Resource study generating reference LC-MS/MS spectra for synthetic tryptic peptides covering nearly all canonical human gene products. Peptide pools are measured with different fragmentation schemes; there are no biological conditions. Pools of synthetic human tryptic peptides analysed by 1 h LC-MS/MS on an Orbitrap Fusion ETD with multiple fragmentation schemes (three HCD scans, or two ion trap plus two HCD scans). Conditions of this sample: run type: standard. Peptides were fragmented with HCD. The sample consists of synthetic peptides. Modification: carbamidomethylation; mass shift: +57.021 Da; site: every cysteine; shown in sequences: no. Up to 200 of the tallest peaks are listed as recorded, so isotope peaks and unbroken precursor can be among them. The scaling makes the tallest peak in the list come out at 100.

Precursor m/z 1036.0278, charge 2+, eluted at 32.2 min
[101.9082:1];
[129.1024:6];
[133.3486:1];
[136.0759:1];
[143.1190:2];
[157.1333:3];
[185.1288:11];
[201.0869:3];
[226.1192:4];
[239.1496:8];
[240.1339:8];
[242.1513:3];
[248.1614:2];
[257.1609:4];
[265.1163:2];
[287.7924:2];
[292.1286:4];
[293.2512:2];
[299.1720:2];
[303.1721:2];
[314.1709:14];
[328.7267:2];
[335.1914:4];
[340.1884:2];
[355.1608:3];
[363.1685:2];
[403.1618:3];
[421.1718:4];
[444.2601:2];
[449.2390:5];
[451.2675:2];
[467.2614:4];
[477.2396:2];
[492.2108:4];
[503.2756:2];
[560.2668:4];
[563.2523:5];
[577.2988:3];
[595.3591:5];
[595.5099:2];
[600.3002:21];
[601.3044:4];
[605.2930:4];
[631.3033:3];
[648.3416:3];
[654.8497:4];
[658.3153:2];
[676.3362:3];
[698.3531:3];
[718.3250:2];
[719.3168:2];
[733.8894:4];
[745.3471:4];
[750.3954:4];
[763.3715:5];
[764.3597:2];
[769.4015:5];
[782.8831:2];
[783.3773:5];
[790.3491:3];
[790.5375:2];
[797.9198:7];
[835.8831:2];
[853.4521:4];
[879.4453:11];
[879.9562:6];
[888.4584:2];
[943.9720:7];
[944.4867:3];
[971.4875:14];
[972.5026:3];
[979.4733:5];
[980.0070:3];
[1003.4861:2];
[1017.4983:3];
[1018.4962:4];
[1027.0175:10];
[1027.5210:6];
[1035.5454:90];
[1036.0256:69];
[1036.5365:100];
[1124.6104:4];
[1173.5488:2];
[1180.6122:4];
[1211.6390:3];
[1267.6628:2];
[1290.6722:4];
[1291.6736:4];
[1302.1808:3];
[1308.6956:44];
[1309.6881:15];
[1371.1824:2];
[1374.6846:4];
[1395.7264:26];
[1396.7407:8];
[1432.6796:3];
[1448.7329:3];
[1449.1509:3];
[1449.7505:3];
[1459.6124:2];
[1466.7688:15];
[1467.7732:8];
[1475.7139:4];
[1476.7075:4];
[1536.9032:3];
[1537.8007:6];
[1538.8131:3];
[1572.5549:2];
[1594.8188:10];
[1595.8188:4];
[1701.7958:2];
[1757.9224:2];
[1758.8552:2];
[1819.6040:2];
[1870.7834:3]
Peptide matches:
1) LAEYGAASPSSAIRTNFSTK: 0.99
Monoisotopic mass: 2070.0382 Da | Precursor error: +1.4 ppm | Matched intensity: 60% | Bond coverage: 14 of 19
Peak annotations:
  248.1614 y2
  335.1914 y3
  853.4521 y7
  1124.6104 y10
  1211.6390 y11
  1308.6956 y12
  654.8497 y12^2
  1395.7264 y13
  1466.7688 y14
  733.8894 y14^2
  1537.8007 y15
  769.4015 y15^2
  1594.8188 y16
  797.9198 y16^2
  879.4453 y17^2
  943.9720 y18^2
  979.4733 y19^2
  185.1288 b2
  314.1709 b3
  477.2396 b4
  605.2930 b6
  676.3362 b7
  763.3715 b8
  1374.6846 b14
  129.1024 y1-18
  1290.6722 y12-18
  1291.6736 y12-17
  1448.7329 y14-18
  658.3153 b7-18
  745.3471 b8-18
  157.1333 a2
  449.2390 a4
  577.2988 a6
  1027.0175 parent-18^2
  1036.0256 parent^2
  201.0869 internal AE
  292.1286 internal YGA
  363.1685 internal TNF
  421.1718 internal AEYG
  136.0759 imm Y
  1027.5210 parent-18^2+i
  1036.5365 parent^2+i
  1309.6881 y12+i
  1396.7407 y13+i
  1467.7732 y14+i
  1538.8131 y15+i
  1595.8188 y16+i